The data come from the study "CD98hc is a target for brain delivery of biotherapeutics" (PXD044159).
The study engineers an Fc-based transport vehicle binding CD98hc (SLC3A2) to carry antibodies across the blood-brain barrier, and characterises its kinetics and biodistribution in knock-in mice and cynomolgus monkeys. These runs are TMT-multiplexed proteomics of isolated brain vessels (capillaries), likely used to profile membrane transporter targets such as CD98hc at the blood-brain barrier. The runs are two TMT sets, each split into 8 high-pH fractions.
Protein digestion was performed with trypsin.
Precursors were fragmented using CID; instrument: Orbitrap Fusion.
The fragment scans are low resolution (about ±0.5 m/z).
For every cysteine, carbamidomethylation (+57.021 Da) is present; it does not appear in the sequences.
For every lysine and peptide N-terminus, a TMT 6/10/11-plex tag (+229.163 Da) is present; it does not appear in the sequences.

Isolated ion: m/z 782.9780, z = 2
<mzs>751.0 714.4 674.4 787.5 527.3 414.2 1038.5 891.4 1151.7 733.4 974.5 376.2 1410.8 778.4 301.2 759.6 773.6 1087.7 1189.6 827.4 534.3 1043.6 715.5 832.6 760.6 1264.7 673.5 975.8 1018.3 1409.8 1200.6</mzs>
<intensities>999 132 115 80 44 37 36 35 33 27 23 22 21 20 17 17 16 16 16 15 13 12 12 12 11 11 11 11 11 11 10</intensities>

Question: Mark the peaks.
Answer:
* 376.2 = y1 +K
* 534.3 = y3 +SA
* 891.4 = y6 +LPM(+15.99)
* 1038.5 = y7 +F
* 1151.7 = y8 +L
* 301.2 = b1 +A
* 414.2 = b2 +I
* 527.3 = b3 +L
* 674.4 = b4 +F
* 787.5 = b5 +L
* 1189.6 = b9

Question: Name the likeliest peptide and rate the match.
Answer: AILFLPM(+15.99)SAK (0.99)

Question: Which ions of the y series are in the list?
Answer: y1, y3, y6, y7 and y8.